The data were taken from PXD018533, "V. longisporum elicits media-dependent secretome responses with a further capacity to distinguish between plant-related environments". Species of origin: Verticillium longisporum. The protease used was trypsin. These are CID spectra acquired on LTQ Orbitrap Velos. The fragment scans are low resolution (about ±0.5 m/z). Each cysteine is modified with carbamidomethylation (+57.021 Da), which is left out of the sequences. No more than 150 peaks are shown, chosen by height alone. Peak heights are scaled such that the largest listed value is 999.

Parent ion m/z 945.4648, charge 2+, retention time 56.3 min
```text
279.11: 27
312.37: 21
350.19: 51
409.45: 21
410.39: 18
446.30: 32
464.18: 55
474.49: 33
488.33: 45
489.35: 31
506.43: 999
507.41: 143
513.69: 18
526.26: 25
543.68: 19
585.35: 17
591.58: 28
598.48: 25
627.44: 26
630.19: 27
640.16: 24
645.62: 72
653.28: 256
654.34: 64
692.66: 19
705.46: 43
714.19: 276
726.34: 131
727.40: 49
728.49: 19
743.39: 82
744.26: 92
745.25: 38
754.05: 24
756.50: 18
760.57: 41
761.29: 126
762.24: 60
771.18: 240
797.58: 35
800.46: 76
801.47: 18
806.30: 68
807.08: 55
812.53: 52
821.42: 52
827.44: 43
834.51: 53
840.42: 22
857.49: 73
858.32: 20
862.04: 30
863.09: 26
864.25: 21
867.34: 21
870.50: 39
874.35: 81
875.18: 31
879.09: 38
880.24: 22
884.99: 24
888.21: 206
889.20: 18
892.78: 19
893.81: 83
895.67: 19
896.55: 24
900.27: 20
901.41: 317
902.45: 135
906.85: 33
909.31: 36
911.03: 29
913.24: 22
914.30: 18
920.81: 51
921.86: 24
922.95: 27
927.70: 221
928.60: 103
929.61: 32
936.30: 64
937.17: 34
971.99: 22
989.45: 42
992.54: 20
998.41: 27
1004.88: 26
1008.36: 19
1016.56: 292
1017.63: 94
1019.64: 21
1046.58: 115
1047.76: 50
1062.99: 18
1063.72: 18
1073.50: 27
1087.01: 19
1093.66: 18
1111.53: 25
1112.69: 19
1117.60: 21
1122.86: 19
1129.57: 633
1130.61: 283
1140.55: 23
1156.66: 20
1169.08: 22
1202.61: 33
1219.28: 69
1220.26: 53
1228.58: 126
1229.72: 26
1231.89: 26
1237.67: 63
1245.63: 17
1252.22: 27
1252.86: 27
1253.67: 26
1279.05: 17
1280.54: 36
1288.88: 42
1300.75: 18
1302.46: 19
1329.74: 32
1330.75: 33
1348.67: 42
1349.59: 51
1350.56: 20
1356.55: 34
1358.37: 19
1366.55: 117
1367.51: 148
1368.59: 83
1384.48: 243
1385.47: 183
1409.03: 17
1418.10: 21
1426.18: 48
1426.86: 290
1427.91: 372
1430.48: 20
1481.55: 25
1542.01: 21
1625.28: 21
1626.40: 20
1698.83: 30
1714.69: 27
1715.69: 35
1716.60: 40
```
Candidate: DYANPTVLDTFFPPHR
Assignment confidence: almost certain, 99%
PTMs: none
Chemical formula: C88H124N22O25
Precursor mass error: +2.2 ppm
Share of listed intensity explained: 61%
Cleavages seen: 14 of 15
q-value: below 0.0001
Neutral mass: 1888.915 Da
Stretches of unproven order: P14-H15
Peak identities: 506.43 [y4], 653.28 [y5], 800.46 [y6], 901.41 [y7], 1016.56 [y8], 1129.57 [y9], 1228.58 [y10], 1329.74 [y11], 1426.86 [y12], 714.19 [y12++], 771.18 [y13++], 888.21 [y15++], 279.11 [b2], 350.19 [b3], 464.18 [b4], 761.29 [b7], 874.35 [b8], 989.45 [b9], 1237.67 [b11], 1384.48 [b12], 1481.55 [b13], 1715.69 [b15], 998.41 [y8-H2O], 1111.53 [y9-H2O], 743.39 [b7-H2O], 744.26 [b7-NH3], 1073.50 [b10-NH3], 1366.55 [b12-H2O], 1367.51 [b12-NH3], 1698.83 [b15-NH3], 507.41 [y4 M+1], 654.34 [y5 M+1], 745.25 [b7-NH3 M+1], 762.24 [b7 M+1], 801.47 [y6 M+1], 875.18 [b8 M+1], 902.45 [y7 M+1], 1017.63 [y8 M+1], 1112.69 [y9-H2O M+1], 1130.61 [y9 M+1], 1229.72 [y10 M+1], 1330.75 [y11 M+1], 1368.59 [b12-NH3 M+1], 1385.47 [b12 M+1], 1716.60 [b15 M+1]